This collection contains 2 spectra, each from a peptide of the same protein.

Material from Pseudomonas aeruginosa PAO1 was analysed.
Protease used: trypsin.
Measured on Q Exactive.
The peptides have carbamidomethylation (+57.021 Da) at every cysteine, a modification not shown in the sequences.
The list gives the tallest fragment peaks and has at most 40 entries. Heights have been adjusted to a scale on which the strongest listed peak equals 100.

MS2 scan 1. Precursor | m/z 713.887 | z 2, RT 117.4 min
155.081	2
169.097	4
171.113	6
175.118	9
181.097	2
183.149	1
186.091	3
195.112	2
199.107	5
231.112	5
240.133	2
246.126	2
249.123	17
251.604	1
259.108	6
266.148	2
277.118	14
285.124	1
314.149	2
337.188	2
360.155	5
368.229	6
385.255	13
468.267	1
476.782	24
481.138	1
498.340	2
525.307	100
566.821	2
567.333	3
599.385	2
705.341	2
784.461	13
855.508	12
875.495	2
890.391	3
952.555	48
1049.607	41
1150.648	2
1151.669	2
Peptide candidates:
1. EFTPPAANTLPIR: 99%
Assignments:
y1: 175.118
y3: 385.255
y4: 498.340
y5: 599.385
y7: 784.461
y8: 855.508
y9: 952.555
y9++: 476.782
y10: 1049.607
y10++: 525.307
y11: 1150.648
b2: 277.118
y3-NH3: 368.229
y9-NH3++: 468.267
y11-H2O++: 566.821
b2-H2O: 259.108
b3-H2O: 360.155
a2: 249.123
int(PA): 169.097
int(TP-CO): 171.113
int(TP-H2O): 181.097
int(PP): 195.112
int(TP): 199.107
int(PAA): 240.133
int(PPA): 266.148
int(PPAA): 337.188

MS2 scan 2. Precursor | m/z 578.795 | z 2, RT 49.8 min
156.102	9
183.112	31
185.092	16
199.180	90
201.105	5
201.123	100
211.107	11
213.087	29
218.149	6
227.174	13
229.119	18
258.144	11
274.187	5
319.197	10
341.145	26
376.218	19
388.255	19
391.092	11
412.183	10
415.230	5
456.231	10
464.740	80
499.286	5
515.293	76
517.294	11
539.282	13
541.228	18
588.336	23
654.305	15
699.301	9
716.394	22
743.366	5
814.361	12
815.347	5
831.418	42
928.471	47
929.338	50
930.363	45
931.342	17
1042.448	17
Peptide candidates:
1. EVPDQAELQK: 99%
Assignments:
y3: 388.255
y4: 517.294
y5: 588.336
y6: 716.394
y7: 831.418
y8: 928.471
y8++: 464.740
b2: 229.119
y2-NH3: 258.144
y4-H2O: 499.286
y8-NH3++: 456.231
b2-H2O: 211.107
a2: 201.123
int(PD-CO): 185.092
int(PD): 213.087
int(PDQ): 341.145
int(PDQA): 412.183
int(PDQAE): 541.228
int(PDQAEL): 654.305
Probable co-eluting peptide: IIDDCYGTAK, charge 2, m/z 578.27; its peaks: y2 218.149, b2 227.174, y3 319.197, y4 376.218, y5 539.282, y9 1042.448

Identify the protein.
Sulfatase N-terminal domain-containing protein (PA1689, Q9I338).

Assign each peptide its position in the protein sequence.
EFTPPAANTLPIR (303-315), EVPDQAELQK (663-672).

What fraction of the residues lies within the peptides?
23/700 residues (3%).